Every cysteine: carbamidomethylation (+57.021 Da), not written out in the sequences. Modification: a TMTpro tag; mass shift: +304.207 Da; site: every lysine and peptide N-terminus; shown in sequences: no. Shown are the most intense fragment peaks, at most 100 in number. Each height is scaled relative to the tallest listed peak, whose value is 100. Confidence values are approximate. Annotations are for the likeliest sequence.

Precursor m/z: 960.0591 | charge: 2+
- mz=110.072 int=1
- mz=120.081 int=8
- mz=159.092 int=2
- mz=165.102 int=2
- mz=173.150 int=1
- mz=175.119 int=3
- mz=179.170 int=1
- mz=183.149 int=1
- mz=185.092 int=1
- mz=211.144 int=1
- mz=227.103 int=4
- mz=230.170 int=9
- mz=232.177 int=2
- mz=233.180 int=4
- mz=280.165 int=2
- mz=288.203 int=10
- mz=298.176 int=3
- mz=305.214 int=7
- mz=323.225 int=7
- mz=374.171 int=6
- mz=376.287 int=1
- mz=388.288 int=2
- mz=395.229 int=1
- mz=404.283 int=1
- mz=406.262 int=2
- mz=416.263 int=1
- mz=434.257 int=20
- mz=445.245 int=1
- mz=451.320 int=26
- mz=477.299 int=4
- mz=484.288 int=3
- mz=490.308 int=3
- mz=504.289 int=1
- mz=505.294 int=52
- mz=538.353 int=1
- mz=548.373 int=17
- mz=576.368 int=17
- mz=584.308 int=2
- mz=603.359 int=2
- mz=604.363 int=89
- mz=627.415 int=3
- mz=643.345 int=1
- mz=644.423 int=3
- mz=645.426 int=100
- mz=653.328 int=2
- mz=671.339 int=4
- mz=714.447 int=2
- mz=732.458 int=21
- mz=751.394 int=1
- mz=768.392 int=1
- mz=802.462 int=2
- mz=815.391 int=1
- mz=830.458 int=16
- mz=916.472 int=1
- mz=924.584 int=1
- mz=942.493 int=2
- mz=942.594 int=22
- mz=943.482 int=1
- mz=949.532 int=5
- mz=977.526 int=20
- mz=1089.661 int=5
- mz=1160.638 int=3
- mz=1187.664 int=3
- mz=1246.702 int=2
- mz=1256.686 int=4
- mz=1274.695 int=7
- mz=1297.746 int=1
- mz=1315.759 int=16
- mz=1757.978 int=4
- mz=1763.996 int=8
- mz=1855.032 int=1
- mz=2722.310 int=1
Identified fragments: 451.320 y(1) +K, 548.373 y(2) +P, 645.426 y(3) +P, 732.458 y(4) +S, 942.594 y(6) +PL, 1089.661 y(7) +F, 1315.759 y(9) +PE, 434.257 b(1) +E, 505.294 b(2) +A, 604.363 b(3) +V, 830.458 b(5) +PE, 977.526 b(6) +F, 1187.664 b(8) +PL, 1274.695 b(9) +S, 627.415 y(3)-H2O, 714.447 y(4)-H2O, 924.584 y(6)-H2O, 1297.746 y(9)-H2O, 1256.686 b(9)-H2O, 406.262 a(1), 477.299 a(2), 576.368 a(3), 802.462 a(5), 949.532 a(6), 1246.702 a(9), 183.149 internal PL-CO, 185.092 internal SP, 211.144 internal PL, 227.103 internal PE, 280.165 internal PLS-H2O, 298.176 internal PLS, 374.171 internal PEF, 395.229 internal PLSP, 445.245 internal FPLS, 584.308 internal PEFPL, 671.339 internal PEFPLS, 120.081 F immonium, 305.214 whole tag
First choice: EAVPEFPLSPPK 0.99
Formula: C78[13C]14H145N15[15N]4O24 | Calculated monoisotopic mass: 1918.1061 Da | Backbone bonds with an ion: 9 of 11 | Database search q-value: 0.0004 | From protein: Stathmin (STMN1, A0A9F2REG9) | Position in protein: 30-41 | Precursor neutral mass: 1918.104 Da | Stretches of unproven order: P4-E5, P7-L8

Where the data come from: The analysed material came from Python bivittatus. Conditions of this sample: material: heart ventricle tissue; mixed: pooled feeding timepoints (TMT multiplex). enzyme=trypsin. The instrument used was Q Exactive HF-X. Fragment m/z values are singly charged equivalents where a charge could be assigned, and as recorded otherwise.